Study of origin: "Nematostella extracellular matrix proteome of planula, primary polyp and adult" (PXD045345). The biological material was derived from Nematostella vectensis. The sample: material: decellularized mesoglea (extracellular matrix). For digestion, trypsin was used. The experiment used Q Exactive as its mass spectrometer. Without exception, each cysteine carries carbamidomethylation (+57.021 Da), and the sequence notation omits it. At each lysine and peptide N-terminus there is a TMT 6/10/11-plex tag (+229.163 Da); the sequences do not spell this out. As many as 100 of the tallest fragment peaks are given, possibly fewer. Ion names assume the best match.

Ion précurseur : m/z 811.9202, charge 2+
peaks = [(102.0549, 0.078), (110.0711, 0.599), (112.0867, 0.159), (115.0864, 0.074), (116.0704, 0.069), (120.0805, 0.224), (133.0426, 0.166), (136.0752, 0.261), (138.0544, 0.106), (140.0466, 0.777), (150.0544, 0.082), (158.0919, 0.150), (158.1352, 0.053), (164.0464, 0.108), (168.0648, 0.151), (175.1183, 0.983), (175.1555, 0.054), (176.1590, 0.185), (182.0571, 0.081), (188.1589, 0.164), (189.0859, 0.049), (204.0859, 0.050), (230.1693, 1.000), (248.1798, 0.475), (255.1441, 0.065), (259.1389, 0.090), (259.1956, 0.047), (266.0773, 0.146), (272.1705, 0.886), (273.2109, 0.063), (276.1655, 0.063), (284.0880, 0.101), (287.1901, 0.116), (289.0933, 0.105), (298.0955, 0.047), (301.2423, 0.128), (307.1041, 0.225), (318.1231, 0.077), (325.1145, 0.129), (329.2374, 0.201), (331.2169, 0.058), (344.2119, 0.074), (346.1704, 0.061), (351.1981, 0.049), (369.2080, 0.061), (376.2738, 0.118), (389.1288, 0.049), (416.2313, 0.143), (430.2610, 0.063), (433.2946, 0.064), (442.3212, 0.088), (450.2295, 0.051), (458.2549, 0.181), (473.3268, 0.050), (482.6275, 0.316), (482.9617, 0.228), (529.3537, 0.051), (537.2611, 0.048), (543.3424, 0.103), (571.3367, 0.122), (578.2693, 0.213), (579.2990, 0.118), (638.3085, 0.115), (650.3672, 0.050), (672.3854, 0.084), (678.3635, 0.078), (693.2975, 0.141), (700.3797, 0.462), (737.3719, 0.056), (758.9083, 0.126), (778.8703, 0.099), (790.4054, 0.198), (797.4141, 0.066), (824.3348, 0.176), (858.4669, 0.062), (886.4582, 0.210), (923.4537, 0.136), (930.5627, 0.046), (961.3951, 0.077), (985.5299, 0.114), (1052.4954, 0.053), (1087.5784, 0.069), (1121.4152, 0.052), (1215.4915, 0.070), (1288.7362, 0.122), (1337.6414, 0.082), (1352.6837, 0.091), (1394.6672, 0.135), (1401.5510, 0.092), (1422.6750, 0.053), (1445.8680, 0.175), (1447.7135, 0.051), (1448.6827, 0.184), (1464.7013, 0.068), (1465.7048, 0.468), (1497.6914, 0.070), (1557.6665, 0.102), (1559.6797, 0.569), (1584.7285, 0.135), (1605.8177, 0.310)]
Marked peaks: y1 at 175.1183; y2 at 276.1655; y4 at 450.2295; y5 at 537.2611; y6 at 638.3085; y7 at 737.3719; y8 at 923.4537; y9 at 1052.4954; b1 at 287.1901; b2 at 344.2119; b3 at 458.2549; b4 at 571.3367; b5 at 700.3797; b6 at 886.4582; b7 at 985.5299; y1-NH3 at 158.0919; y2-NH3 at 259.1389; y3-NH3 at 346.1704; a1 at 259.1956; a3 at 430.2610; a4 at 543.3424; a5 at 672.3854; a6 at 858.4669; imm E at 102.0549; imm R-NH3 at 112.0867; cleaved tag at 230.1693
Suggested sequence: GGNLEWVTSSSTR [0.99]
Modifications: only the fixed ones
Error: -0.3 ppm
Explained intensity: 29%
From protein: Uncharacterized protein (NEMVEDRAFT_v1g80747, A7RG60)
Location: 73-85
Taxon: Nematostella vectensis